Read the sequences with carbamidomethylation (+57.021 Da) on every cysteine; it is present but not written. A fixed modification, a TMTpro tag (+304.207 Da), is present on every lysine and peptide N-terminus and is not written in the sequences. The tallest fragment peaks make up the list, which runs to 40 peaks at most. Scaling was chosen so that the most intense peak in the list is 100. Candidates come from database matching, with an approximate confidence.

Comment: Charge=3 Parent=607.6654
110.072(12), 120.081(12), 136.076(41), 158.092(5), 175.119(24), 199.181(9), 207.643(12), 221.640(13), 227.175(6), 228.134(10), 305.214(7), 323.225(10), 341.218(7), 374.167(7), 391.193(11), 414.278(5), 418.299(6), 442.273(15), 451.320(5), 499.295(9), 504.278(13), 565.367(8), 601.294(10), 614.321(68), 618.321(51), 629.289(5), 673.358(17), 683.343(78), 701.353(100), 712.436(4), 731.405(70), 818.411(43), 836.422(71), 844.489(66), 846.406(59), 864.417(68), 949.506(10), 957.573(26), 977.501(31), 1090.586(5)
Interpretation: HGDSYLLLNLSER
Assignment confidence: 0.99
Calculated mass: 1819.9753 Da
Error: -0.5 ppm
Cleavages seen: 11 of 12
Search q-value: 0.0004
From protein: Tensin-1 isoform X1 (TNS1, A0A9F5IFA6)
Location: 158-170
Measured neutral mass: 1819.974 Da
Residues whose order the peaks leave open: S11-E12
Peak labels: 110.072 [imm(H)], 136.076 [imm(Y)], 158.092 [y1-NH3], 175.119 [y1], 199.181 [internal-LL-CO], 221.640 [b1^2+], 227.175 [internal-LL], 228.134 [internal-LN], 305.214 [cleaved tag], 341.218 [internal-LLN], 374.167 [y3-NH3], 391.193 [y3], 414.278 [a1], 442.273 [b1], 499.295 [b2], 504.278 [y4], 601.294 [y5-NH3], 614.321 [b3], 618.321 [y5], 673.358 [a4], 683.343 [b4-H2O], 701.353 [b4], 731.405 [y6], 836.422 [a5], 844.489 [y7], 846.406 [b5-H2O], 864.417 [b5], 949.506 [a6], 957.573 [y8], 977.501 [b6], 1090.586 [b7]

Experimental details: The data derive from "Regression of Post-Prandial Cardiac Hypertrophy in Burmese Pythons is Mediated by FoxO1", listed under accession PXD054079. Origin (species): Python bivittatus. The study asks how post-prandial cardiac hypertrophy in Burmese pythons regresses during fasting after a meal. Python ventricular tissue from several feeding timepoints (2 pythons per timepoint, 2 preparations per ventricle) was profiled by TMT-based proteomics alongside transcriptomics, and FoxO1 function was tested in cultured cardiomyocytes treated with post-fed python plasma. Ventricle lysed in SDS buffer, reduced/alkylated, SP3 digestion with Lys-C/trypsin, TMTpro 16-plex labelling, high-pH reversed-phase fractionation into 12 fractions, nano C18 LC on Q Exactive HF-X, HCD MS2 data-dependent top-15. Digestion enzyme: trypsin. Note that the instrument was Q Exactive HF-X. Where isotope peaks gave a fragment's charge, it was converted to its singly charged m/z.